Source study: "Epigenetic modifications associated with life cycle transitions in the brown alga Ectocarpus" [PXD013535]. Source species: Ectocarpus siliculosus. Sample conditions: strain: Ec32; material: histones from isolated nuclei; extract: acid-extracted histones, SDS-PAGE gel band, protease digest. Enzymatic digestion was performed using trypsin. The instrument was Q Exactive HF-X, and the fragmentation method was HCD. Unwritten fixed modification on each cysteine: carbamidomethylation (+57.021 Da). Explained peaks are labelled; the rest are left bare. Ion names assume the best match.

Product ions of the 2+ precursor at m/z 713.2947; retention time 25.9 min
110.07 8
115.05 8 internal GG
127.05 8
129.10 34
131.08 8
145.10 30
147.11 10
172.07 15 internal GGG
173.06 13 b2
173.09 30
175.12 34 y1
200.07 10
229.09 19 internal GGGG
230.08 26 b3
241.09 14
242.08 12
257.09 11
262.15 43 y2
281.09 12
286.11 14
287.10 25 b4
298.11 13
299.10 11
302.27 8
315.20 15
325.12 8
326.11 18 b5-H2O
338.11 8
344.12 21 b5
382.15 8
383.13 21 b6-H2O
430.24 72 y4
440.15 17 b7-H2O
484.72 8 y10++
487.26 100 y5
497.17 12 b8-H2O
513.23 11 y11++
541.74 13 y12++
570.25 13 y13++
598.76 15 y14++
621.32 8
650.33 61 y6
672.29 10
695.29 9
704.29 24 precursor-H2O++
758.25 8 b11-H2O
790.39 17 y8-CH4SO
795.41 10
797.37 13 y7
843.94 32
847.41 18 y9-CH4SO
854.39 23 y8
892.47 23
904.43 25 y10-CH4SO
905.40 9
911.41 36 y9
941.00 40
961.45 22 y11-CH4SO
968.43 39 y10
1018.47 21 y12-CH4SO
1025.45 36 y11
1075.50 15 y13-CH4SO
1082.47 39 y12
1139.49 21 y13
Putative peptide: N(deam)GGGGGGGGGM(ox)YGPASR
Reliability: 98%
Competing matches: none
Mods: deamidation on N1 and oxidation on M11
Chemical formula: C55H84N20O23S
Matched intensity: 69%
Cleavages seen: 14 of 16
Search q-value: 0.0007
Protein: RRM domain-containing protein (Esi_0144_0071, D7FKJ7)
Location: 383-399
Residues whose order the peaks leave open: N1-G2, P14-A15